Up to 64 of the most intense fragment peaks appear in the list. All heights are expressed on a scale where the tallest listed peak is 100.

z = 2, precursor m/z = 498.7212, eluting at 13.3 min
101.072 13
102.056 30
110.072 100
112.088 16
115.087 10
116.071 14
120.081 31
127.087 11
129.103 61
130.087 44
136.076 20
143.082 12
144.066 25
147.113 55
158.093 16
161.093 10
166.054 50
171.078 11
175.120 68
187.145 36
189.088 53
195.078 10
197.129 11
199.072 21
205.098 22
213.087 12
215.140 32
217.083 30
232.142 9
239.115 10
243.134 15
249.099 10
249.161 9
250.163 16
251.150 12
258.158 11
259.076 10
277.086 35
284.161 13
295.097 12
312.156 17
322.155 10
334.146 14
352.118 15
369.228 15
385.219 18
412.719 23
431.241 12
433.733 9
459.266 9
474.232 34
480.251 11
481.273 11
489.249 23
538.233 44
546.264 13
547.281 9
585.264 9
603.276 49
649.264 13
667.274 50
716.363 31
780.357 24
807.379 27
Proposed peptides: {"DTLESEM[Oxidation]R": "99%"}
Modified residues: oxidation on M7
Calculated monoisotopic mass: 995.4230 Da
Precursor error: +4.9 ppm
Explained intensity: 36%
Backbone bonds with an ion: 5 of 7
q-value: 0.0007
Protein match: DnaJ homolog subfamily C member 13 (DNAJC13, O75165)
Taxon: Homo sapiens
Order not fixed by the main ion series: D1-T2, S5-E6
Fragment matches:
175.12 y1
189.09 a2
667.27 y5
603.28 y5-CH4SO
538.23 y4
474.23 y4-CH4SO
716.36 y6-CH4SO
217.08 b2
102.06 imm E
780.36 y6
199.07 b2-H2O
312.16 b3-H2O
112.09 imm R-NH3
158.09 y1-NH3
334.15 y5++
649.26 y5-H2O
258.16 y2-CH4SO
322.16 y2

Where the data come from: The sample comes from Homo sapiens. Sample details: strain: U-2 OS; material: cells. The protein sample was treated with trypsin for digestion. Data were collected with HCD fragmentation on Q Exactive HF.